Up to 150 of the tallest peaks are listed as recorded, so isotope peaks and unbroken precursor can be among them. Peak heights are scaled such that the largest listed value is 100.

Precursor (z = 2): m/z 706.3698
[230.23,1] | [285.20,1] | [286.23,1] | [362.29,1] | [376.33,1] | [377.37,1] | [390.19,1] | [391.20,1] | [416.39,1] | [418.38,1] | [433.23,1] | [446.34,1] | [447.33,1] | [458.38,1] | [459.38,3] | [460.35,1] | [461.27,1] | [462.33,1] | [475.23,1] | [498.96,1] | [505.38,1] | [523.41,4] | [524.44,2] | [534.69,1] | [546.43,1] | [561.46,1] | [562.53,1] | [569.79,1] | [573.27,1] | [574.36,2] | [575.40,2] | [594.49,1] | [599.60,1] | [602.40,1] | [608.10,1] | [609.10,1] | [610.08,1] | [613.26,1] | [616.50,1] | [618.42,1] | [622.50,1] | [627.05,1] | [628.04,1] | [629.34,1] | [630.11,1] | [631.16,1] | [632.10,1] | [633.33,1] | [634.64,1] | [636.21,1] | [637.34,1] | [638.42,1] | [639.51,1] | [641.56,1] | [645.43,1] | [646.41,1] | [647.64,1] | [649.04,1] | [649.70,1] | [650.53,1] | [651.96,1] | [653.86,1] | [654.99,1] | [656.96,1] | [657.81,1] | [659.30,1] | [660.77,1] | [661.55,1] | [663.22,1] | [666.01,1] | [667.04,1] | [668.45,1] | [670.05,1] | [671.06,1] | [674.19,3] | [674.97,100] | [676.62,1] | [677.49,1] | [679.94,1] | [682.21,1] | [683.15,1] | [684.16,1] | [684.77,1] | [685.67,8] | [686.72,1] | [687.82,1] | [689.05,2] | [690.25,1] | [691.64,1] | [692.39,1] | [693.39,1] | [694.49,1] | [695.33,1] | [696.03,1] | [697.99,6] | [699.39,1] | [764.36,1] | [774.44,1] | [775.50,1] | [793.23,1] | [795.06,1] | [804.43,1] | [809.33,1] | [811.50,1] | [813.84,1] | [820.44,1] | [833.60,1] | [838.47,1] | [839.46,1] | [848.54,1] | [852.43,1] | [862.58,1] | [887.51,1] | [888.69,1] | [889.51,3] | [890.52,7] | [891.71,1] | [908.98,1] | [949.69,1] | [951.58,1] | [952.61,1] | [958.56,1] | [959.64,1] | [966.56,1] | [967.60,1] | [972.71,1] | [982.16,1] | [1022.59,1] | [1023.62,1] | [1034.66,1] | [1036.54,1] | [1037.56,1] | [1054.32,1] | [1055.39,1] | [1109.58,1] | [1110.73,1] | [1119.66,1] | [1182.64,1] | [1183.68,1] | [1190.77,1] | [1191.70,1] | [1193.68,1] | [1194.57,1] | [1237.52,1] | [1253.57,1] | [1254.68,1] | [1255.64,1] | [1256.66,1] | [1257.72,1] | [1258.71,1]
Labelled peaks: 523.41 y2, 889.51 b6
Ranked matches:
1. (+229.16)-C(+57.02)AIEADM(+15.99)K(+229.16)	0.90
PTMs: a TMT 6/10/11-plex tag on the N-terminus, carbamidomethylation on C1, oxidation on M7 and a TMT 6/10/11-plex tag on K8
Chemical formula: C53[13C]8H104N12[15N]2O19S2
Theoretical neutral mass: 1410.7253 Da
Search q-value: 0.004

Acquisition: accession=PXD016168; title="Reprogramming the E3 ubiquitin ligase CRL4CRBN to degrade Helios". Species sampled: Homo sapiens. The sample: run type: fraction series; strain: Jurkat; material: cells; health: T-cell acute lymphoblastic leukemia cell line; time: 4 hours; tmt channels: vehicle (DMSO) x3, ALV1 1 µM, ALV2 1 µM; fraction: 17. Protein cleavage by trypsin. Instrument and fragmentation method: Orbitrap Fusion Lumos, CID. Low-resolution MS/MS; allow 0.5 m/z on fragment masses.